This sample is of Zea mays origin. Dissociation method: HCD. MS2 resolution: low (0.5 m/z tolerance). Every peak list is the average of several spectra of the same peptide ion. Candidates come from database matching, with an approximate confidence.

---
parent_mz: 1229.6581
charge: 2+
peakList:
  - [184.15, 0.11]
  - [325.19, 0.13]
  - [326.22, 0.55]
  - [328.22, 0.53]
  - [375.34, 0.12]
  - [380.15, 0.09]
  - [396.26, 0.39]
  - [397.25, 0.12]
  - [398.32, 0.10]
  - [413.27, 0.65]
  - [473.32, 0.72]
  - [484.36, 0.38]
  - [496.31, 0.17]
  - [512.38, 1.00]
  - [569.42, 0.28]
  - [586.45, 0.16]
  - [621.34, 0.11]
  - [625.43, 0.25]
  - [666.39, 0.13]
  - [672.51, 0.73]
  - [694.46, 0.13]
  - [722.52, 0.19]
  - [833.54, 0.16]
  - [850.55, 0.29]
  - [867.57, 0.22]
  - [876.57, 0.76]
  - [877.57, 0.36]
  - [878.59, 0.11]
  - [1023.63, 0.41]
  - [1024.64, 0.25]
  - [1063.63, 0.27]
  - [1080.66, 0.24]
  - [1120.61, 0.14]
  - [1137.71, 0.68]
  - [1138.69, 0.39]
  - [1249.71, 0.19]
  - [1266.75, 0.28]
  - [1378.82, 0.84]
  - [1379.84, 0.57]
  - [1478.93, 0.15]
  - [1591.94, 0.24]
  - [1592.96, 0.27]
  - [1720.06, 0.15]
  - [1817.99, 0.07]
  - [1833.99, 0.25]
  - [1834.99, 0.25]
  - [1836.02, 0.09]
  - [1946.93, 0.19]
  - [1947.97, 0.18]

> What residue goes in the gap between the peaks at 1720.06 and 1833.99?
Observed difference: 113.93. Matching residue: asparagine (N). Residue mass: 114.04.

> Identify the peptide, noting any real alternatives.
ALNNVLNQNVLQNFGFSLPEVK
ID confidence: 0.99
Lower-ranked matches: none close

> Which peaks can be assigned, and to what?
y3 = 375.34; b4-17 = 396.26; b4-17 13C = 397.25; b4 = 413.27; a5 = 484.36; b5 = 512.38; b6 = 625.43; y6 = 672.51; b7-17 = 722.52; b8-17 = 850.55; b8 = 867.57; y8 = 876.57; y8 13C = 877.57; y9 = 1023.63; y9 13C = 1024.64; b10-17 = 1063.63; b10 = 1080.66; y10-17 = 1120.61; y10 = 1137.71; y10 13C = 1138.69; y12 = 1378.82; y12 13C = 1379.84; y14 = 1591.94; y14 13C = 1592.96; y15 = 1720.06; y16 = 1833.99; y16 13C = 1834.99; y17 = 1946.93; y17 13C = 1947.97

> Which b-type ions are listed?
b4, b5, b6, b8 and b10.

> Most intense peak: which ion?
Ion: b5. m/z: 512.38. Corresponds to the first 5 residues (ALNNV), charge 1+.

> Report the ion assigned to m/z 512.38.
What appears at m/z 512.38 is b5, namely the first 5 residues (ALNNV), charge 1+.